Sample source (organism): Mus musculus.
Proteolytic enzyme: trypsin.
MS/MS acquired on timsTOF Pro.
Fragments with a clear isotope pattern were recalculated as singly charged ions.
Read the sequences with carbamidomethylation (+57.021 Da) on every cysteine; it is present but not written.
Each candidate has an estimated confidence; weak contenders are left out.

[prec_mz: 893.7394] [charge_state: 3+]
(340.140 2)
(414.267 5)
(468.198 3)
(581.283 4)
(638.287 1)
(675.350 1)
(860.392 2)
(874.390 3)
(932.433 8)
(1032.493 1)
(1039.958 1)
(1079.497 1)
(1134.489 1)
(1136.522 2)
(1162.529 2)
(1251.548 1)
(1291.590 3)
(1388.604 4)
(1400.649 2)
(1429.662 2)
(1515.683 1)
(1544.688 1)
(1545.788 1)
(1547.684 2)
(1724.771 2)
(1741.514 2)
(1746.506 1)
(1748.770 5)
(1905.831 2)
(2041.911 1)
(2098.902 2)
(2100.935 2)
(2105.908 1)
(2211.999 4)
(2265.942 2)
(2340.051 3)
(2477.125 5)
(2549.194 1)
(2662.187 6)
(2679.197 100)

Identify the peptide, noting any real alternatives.
MAHQLGHSLGMQHDGFPCTCPLGK - near certain

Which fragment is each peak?
340.140 b3 | 414.267 y4 | 468.198 b4 | 581.283 b5 | 675.350 y6 | 874.390 b16^2 | 932.433 y8 | 1032.493 b10 | 1079.497 y9 | 1136.522 y10 | 1251.548 y11 | 1291.590 b12 | 1388.604 y12 | 2041.911 y18 | 2098.902 y19 | 2105.908 b19 | 2211.999 y20 | 2265.942 b20 | 2340.051 y21 | 2477.125 y22 | 2679.197 parent